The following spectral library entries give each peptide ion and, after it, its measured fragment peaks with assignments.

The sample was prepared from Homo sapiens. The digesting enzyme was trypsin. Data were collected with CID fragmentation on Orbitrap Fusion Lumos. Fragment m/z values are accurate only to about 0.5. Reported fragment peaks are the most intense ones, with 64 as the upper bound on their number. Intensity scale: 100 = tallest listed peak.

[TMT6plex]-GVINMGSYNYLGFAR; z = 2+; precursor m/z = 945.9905
1392.71;100 <y12>
1147.69;81 <y10>
1505.78;76 <y13>
937.39;62 <parent-H2O++>
613.46;53 <b4>
1733.93;47
1278.70;42 <y11>
1732.94;40
744.49;36 <b5>
386.32;35 <b2>
1735.92;32
1736.86;31
499.39;31 <b3>
1328.73;29 <b10>
1441.86;28 <b11>
1165.66;26 <b9>
1734.97;26
664.95;25
358.29;25 <a2>
1661.89;23
1090.63;23 <y9>
888.55;22 <b7>
1716.88;21 <b14>
928.21;20
1498.79;19 <b12>
1051.69;19 <b8>
1604.86;17 <y14>
801.59;16 <b6>
1003.58;15 <y8>
840.60;15 <y7>
926.12;15
287.27;15 <b1>
914.17;14
795.84;13
902.76;12
1645.88;12 <b13>
716.50;12 <a5>
870.49;11 <b7-H2O>
726.43;11 <y6>
882.36;10
934.15;10
915.48;10
749.45;10
1140.78;10
931.00;9
924.90;9
471.40;9 <a3>
1149.77;9
1375.73;9 <y12-NH3>
1142.62;9
563.42;9 <y5>
921.65;8
1393.68;8 <y12 M+1>
1516.75;8
977.54;8
450.33;8 <y4>
1033.62;7 <b8-H2O>
1255.72;7
823.47;7 <y7-NH3>
1403.58;7
1718.88;7
1506.75;7 <y13 M+1>
1300.70;6 <a10>
1116.91;6
Probability: 0.99

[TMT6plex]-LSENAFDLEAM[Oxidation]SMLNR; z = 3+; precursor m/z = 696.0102
768.49;100 <b12-H2O++>
660.33;99 <b10++>
834.06;95 <b13-H2O++>
624.89;93 <b9++>
1006.63;82 <b7>
838.48;77 <y7>
560.39;69 <b8++>
620.41;68 <y5>
777.50;63 <b12++>
767.43;63 <y6>
744.52;61 <b5>
402.31;56 <y3>
734.02;53 <b11++>
891.53;50 <b6>
899.58;50 <b14++>
967.51;41 <y8>
678.18;39
533.33;33 <y4>
1248.71;33 <b9>
289.21;31 <y2>
1119.65;27 <b8>
674.74;27
503.84;26
684.19;21
842.89;20 <b13++>
687.14;18
540.91;18 <y9++>
673.35;18 <b4>
820.49;15
941.37;15
446.35;14
661.10;14
672.06;14 <y11++>
821.45;13
668.83;13
372.87;12
1319.78;12 <b10>
376.30;12
1007.59;12 <b7 M+1>
745.53;11 <b5 M+1>
940.30;11
589.51;10 <y10-H2O++>
750.38;10 <y6-NH3>
358.18;10
559.55;10
651.33;10
395.11;9
615.84;9 <b9-H2O++>
419.87;9 <y7++>
272.20;9 <y2-NH3>
684.88;9
725.03;9 <b11-H2O++>
385.22;9
679.22;9
531.89;9 <y9-H2O++>
1080.59;9 <y9>
531.09;9
839.45;8 <y7 M+1>
650.00;8
603.38;8 <y5-NH3>
530.10;8
1195.59;8 <y10>
769.57;8
851.90;8
Probability: 0.99

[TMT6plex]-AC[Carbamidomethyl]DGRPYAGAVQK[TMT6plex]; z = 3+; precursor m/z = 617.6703
638.47;100 <y10++>
576.34;56 <b3>
847.58;30
848.76;28
846.92;13
1062.74;10 <y8>
395.35;10 <b5++>
811.47;8
452.54;8
504.39;7 <y2>
606.02;6
603.51;6 <y3>
473.37;6
379.70;6
585.93;6
565.55;6
731.57;5 <y5>
772.47;5 <b5-NH3>
376.31;5 <y1>
580.84;5
747.44;5
721.44;5
948.47;5
438.49;4
230.23;4
674.57;4
775.97;4 <y12++>
838.65;4
802.68;4 <y6>
947.47;4
599.87;4
738.50;4 <b12++>
633.04;4
722.48;4
611.82;3
587.46;3
608.80;3
596.29;3
435.35;3
589.40;3 <b9++>
577.38;3 <b3 M+1>
531.79;3 <y8++>
680.93;2
1094.59;2
690.10;2
584.97;2
839.76;2
575.43;2
601.64;2
381.29;2
516.85;2
501.74;2
560.72;2
301.26;2 <b1>
687.16;2
487.34;2
591.29;2
461.27;2 <b2>
1117.74;1
566.47;1
559.48;1
849.67;1
525.34;1
1121.69;1
Probability: 0.99

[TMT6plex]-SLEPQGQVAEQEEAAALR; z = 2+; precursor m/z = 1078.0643
1597.87;100
1060.61;93
776.51;78
559.42;42 <b3>
1034.57;36
1596.85;31 <y15>
775.50;29
686.40;18 <y13++>
549.36;16
548.36;15
1016.60;15 <y9>
560.35;14 <b3 M+1>
1069.82;13
557.27;13
1726.88;13
1372.78;12
1042.56;12
556.31;12
685.36;12
531.41;12 <a3>
416.14;11
1088.58;11
1269.73;9
735.40;8
1187.67;8
887.53;8 <y8>
375.31;8
970.59;8
474.17;8
473.23;8
799.49;8
888.52;8
430.26;8
1998.95;7
759.43;7 <y7>
969.59;7 <b7>
1371.74;7 <y13>
1982.05;7
646.30;7
417.23;6
1598.93;6
1036.55;6
1048.57;6
784.47;6 <b5>
1268.78;6 <b10>
758.45;6
1140.70;6
1087.62;6 <y10>
1526.82;6
1839.96;6 <a16>
1061.48;6
1209.80;5
376.31;5
1655.92;5
630.39;5 <y6>
501.37;5 <y5>
734.39;5
1869.00;5
402.34;5 <a2>
905.57;5
1186.68;4 <y11>
1017.62;4 <y9 M+1>
317.23;4 <b1>
663.35;4
Probability: 0.99